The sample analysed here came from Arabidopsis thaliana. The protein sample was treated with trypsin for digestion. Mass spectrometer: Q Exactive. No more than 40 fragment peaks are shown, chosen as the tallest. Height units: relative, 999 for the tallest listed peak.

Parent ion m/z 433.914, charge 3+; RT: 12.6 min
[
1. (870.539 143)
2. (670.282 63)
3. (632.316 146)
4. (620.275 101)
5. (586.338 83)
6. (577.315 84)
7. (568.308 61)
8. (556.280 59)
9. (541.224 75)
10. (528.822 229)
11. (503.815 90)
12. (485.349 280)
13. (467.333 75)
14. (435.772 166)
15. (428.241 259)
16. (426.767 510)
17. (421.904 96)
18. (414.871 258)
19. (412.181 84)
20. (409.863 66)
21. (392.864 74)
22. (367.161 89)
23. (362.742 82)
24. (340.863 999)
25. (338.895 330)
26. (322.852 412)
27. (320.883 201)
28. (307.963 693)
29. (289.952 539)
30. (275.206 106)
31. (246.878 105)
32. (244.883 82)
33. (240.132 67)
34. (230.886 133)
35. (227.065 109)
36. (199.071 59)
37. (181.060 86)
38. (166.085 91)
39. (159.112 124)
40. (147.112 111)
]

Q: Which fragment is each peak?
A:
- y1 +K, 147.112
- y2 +K, 275.206
- y4 +PL, 485.349
- y7 +EQK, 870.539
- y7 2+, 435.772
- y9 2+ +SV, 528.822
- y10 2+ +D, 586.338
- b10 2+, 577.315
- y4-H2O, 467.333
- y6-NH3 2+, 362.742
- y7-H2O 2+, 426.767
- b2-NH3, 227.065
- b4-H2O, 412.181
- b5-H2O, 541.224
- b10-H2O 2+, 568.308
- precursor-NH3 3+, 428.241

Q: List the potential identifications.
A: QDSVEQKPLKK, probability 99%

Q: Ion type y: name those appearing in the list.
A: y1, y2, y4, y7, y9 and y10.